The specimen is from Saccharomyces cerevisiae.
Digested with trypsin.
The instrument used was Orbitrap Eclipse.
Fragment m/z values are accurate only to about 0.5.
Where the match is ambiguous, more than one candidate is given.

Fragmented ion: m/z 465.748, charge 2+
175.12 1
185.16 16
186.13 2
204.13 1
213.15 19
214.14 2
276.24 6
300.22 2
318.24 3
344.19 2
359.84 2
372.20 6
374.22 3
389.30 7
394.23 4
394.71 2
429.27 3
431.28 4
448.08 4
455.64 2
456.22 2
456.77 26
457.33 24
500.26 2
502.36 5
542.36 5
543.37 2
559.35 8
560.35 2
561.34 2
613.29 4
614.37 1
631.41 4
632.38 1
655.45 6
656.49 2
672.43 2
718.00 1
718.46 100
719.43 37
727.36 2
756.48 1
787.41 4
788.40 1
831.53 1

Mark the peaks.
mz,ion
204.13,y2
318.24,y3
372.20,b3
394.23,y7²⁺
431.28,y4
456.77,prec-H2O²⁺
500.26,b4
542.36,y5-NH3
543.37,y5-NH3 M+1
559.35,y5
560.35,y5 M+1
613.29,b5
614.37,b5 M+1
655.45,y6-NH3
656.49,y6-NH3 M+1
727.36,b6
787.41,y7
788.40,y7 M+1

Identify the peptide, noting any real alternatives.
[+42.0106]-TDIQLNGK [99%]